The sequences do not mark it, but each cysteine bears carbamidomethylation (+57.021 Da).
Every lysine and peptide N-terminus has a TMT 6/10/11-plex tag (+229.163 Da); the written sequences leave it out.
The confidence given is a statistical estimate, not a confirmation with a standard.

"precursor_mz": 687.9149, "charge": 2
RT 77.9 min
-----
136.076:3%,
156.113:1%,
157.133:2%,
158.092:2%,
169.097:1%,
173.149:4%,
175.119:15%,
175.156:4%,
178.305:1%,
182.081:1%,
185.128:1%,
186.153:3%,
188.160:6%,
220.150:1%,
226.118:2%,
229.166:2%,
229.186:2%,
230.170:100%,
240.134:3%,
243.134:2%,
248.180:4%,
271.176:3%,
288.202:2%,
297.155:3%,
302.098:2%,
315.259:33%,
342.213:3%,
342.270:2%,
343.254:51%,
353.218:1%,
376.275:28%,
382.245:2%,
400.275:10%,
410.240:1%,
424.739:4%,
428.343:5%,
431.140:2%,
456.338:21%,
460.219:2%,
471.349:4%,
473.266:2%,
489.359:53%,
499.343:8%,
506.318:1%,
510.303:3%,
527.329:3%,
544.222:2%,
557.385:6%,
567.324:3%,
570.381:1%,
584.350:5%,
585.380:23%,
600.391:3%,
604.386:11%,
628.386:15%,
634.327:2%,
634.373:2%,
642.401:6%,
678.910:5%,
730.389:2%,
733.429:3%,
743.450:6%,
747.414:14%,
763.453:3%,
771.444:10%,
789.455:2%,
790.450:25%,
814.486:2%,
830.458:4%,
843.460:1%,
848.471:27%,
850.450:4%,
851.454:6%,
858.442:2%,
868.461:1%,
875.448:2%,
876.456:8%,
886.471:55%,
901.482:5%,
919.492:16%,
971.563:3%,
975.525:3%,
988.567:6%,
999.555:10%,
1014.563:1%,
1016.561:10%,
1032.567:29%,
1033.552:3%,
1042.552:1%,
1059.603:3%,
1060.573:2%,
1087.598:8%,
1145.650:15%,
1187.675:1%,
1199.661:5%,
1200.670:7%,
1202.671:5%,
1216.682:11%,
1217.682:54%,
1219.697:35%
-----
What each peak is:
m/z 230.170: tag ion
m/z 243.134: internal LE
m/z 302.098: internal GED
m/z 315.259: a1
m/z 343.254: b1
m/z 376.275: y1
m/z 428.343: a2
m/z 431.140: internal EGED
m/z 456.338: b2
m/z 471.349: y2-H2O
m/z 489.359: y2
m/z 557.385: a3
m/z 585.380: b3
m/z 604.386: y3
m/z 642.401: b4
m/z 678.910: precursor-H2O^2+
m/z 733.429: y4
m/z 743.450: a5
m/z 771.444: b5
m/z 790.450: y5
m/z 868.461: b6-H2O
m/z 886.471: b6
m/z 901.482: y6-H2O
m/z 919.492: y6
m/z 971.563: a7
m/z 999.555: b7
m/z 1014.563: y7-H2O
m/z 1032.567: y7
Plausible peptides:
#1 LLEGEDIK	near certain
PTMs: only the fixed ones | Calculated monoisotopic mass: 1373.8172 Da | Precursor mass error: -1.4 ppm | Backbone bonds with an ion: 7 of 7 | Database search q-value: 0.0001 | Source protein: Keratin, type I cytoskeletal 20 (Krt20, Q9D312) | Residues: 380-387 | Taxon: Mus musculus | Observed mass: 1373.815 Da
Probable co-eluting peptide: LGVEYGPAAIR [z=2] - y1 175.119, y2 288.202, b2 400.275, b3 499.343, y5 527.329, y6 584.350, b4 628.386, y7 747.414, b6 848.471, y8 876.456, y9 975.525, b8 1016.561, b9 1087.598

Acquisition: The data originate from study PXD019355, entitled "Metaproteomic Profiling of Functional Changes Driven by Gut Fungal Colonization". Material from Mus musculus was analysed. Conditions of this sample: material: jejunal tissue. enzyme=trypsin. Measured on Orbitrap Fusion Lumos (HCD).